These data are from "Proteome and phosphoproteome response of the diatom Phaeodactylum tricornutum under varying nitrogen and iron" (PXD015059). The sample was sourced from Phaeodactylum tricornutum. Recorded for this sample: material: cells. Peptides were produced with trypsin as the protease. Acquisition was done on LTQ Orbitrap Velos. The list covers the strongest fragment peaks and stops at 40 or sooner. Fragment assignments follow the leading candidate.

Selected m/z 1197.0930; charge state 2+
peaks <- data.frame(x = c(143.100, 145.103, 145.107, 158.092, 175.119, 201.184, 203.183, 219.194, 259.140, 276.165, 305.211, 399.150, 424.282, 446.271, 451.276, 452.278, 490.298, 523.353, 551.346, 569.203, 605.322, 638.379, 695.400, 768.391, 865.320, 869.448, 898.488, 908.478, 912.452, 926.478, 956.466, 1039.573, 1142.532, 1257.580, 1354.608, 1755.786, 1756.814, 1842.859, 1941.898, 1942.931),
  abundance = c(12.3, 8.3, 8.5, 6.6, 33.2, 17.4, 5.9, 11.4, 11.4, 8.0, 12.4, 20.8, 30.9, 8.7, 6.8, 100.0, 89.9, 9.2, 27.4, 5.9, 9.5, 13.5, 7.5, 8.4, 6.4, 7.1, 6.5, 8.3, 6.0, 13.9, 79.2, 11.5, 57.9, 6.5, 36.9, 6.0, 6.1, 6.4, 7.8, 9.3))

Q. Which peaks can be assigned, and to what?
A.
175.119 y1
276.165 y2
490.298 y4
605.322 y5
768.391 y6
869.448 y7
956.466 y8
1142.532 y10
1257.580 y11
1354.608 y12
1755.786 y17
1842.859 y18
1941.898 y19
452.278 b1
551.346 b2
638.379 b3
695.400 b4
926.478 b7
1039.573 b8
158.092 y1-17
259.140 y2-17
908.478 b7-18
424.282 a1
523.353 a2
898.488 a7
399.150 PDAD internal
305.211 whole tag

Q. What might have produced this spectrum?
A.
- (+304.21)-FVSGSGSLPDADSTYDTITR (prob. 99%)

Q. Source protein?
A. NAD-dependent epimerase/dehydratase domain-containing protein (PTTT1_LOCUS55509, A0A8J9XAW4), residues 163 to 182.